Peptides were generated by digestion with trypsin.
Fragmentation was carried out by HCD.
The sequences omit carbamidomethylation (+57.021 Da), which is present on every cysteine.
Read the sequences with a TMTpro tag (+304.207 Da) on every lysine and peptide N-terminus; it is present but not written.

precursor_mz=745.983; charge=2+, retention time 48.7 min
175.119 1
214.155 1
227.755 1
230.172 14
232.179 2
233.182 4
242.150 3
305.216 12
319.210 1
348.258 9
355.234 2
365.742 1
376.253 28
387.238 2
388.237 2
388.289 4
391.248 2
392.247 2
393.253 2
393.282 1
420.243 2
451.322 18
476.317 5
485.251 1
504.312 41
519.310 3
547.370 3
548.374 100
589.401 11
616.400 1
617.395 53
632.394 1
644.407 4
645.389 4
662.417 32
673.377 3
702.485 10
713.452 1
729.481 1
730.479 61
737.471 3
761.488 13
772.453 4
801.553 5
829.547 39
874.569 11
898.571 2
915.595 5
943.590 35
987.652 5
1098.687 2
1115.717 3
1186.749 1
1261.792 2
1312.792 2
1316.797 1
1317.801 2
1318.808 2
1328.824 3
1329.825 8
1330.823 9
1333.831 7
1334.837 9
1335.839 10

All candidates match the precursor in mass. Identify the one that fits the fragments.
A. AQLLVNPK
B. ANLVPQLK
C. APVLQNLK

Option A.

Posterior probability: 99%
Peaks accounted for: 214.16 (QL-CO internal), 242.15 (QL internal), 305.22 (whole tag), 348.26 (a1), 355.23 (QLL internal), 376.25 (b1), 451.32 (y1), 476.32 (a2), 504.31 (b2), 548.37 (y2), 589.40 (a3), 617.40 (b3), 644.41 (y3-H2O), 645.39 (y3-NH3), 662.42 (y3), 702.49 (a4), 713.45 (b4-NH3), 730.48 (b4), 737.47 (precursor-NH3++), 761.49 (y4), 801.55 (a5), 829.55 (b5), 874.57 (y5), 915.60 (a6), 943.59 (b6), 987.65 (y6), 1098.69 (y7-NH3), 1115.72 (y7)